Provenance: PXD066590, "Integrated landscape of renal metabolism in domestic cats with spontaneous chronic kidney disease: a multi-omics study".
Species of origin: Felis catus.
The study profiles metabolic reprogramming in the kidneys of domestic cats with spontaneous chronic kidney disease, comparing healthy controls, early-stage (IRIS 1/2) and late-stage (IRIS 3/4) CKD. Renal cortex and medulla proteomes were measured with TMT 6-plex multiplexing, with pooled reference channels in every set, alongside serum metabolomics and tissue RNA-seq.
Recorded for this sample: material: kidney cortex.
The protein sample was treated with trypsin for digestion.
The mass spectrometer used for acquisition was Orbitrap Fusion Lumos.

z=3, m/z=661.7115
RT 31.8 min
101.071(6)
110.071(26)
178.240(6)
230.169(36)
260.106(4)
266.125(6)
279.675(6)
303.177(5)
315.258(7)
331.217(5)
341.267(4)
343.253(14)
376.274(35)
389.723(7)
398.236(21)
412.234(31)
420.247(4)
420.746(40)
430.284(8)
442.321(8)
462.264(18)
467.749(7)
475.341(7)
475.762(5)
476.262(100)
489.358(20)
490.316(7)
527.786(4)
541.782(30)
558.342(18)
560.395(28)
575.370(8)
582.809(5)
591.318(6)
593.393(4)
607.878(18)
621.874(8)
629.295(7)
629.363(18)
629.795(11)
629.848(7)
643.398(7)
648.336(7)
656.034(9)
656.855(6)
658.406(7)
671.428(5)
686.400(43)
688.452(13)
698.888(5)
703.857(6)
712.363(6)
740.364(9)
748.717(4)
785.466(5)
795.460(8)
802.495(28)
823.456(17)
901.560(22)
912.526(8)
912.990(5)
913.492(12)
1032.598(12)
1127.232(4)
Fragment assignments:
ion	m/z
y1+ +K[TMT6plex]	376.274
y2+ +L	489.358
y3+ +A	560.395
y4+ +Q	688.452
y5+ +N	802.495
y6+ +V	901.560
y7+ +M	1032.598
b1+ +[TMT6plex]-T	331.217
b2+ +V	430.284
b3+ +Q	558.342
b4+ +Q	686.400
b5+ +H	823.456
b5++	412.234
b6++ +Q	476.262
b7++ +M	541.782
b8++ +V	591.318
b9++ +N	648.336
b10++ +Q	712.363
y4-NH3+	671.428
y5-NH3+	785.466
b6-NH3++	467.749
b8-NH3++	582.809
b10-NH3++	703.857
a4+	658.406
a5+	795.460
prec-NH3+++	656.034
internal-QM	260.106
internal-QH	266.125
Q immonium	101.071
H immonium	110.071
cleaved tag	230.169
Interpretation: [TMT6plex]-TVQQHQMVNQALK[TMT6plex] (0.99)
Matched intensity: 65%
Backbone bonds with an ion: 12 of 12
From protein: BolA family member 3 (BOLA3, A0ABI7XCV1)
Taxon: Felis catus
Precursor neutral mass: 1982.113 Da